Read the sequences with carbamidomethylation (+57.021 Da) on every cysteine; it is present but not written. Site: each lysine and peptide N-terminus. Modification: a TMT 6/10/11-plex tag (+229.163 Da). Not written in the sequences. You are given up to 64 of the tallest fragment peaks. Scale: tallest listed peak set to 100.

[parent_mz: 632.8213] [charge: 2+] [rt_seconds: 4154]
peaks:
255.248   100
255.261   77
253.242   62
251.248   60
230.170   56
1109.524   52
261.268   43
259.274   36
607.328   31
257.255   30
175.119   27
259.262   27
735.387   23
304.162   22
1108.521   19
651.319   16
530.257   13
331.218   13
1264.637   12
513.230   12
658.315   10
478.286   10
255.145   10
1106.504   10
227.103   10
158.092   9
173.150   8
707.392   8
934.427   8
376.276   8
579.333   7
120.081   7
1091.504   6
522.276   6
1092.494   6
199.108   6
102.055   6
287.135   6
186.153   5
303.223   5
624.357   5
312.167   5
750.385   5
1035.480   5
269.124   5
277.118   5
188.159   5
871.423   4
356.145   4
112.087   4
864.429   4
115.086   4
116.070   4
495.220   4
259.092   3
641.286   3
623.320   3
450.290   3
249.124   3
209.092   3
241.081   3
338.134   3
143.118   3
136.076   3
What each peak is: 102.055 [Imm-E]; 112.087 [Imm-R-NH3]; 120.081 [Imm-F]; 158.092 [y1-NH3]; 175.119 [y1]; 230.170 [tag ion]; 287.135 [y2-NH3]; 303.223 [a1]; 304.162 [y2]; 331.218 [b1]; 338.134 [internal PEE-H2O]; 356.145 [internal PEE]; 450.290 [a2]; 478.286 [b2]; 513.230 [y4-NH3]; 530.257 [y4]; 579.333 [a3]; 607.328 [b3]; 641.286 [y5-NH3]; 658.315 [y5]; 707.392 [a4]; 735.387 [b4]; 934.427 [y7]; 1264.637 [prec]
Sequence: TFEQPEER
Match probability: 0.99
Other contenders: none
PTMs: only the fixed ones; Error: -1.4 ppm; Share of listed intensity explained: 31%; Bond coverage: 6 of 7; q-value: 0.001; Stretches of unproven order: P5-E6

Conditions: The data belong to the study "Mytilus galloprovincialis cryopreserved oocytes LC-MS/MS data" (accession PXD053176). The biological material was derived from Mytilus galloprovincialis. Experimental condition: material: oocytes; multiplexed conditions: seawater control, DMSO 1.5 M, ethylene glycol 1.5 M, each cryoprotectant with flash freezing or monitored slow freezing; fraction: 1. enzyme=trypsin. The mass spectrometer used for acquisition was LTQ Orbitrap Elite.